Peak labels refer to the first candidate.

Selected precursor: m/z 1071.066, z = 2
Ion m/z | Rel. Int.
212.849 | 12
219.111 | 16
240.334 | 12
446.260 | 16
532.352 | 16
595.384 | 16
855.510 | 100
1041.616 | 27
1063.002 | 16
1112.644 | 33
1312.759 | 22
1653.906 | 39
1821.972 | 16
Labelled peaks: 595.38 -> y(5), 855.51 -> y(7), 1041.62 -> y(9), 1112.64 -> y(10), 1312.76 -> y(12), 1653.91 -> y(15), 1821.97 -> y(17), 219.11 -> b(2)
Peptide call: AFTPAPEDSLASVPYPPLLR
Confidence: highly likely
Modifications: none
Elemental formula: C100H153N23O29
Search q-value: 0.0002
Neutral mass: 2140.117 Da

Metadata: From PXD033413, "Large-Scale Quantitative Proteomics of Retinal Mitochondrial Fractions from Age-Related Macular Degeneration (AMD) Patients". organism=Homo sapiens. Sample conditions: material: retinal pigment epithelium, organelle-enriched fraction; clinical group: early AMD (Minnesota Grading System stage 2). Digested with trypsin. MS used: Orbitrap Fusion Lumos.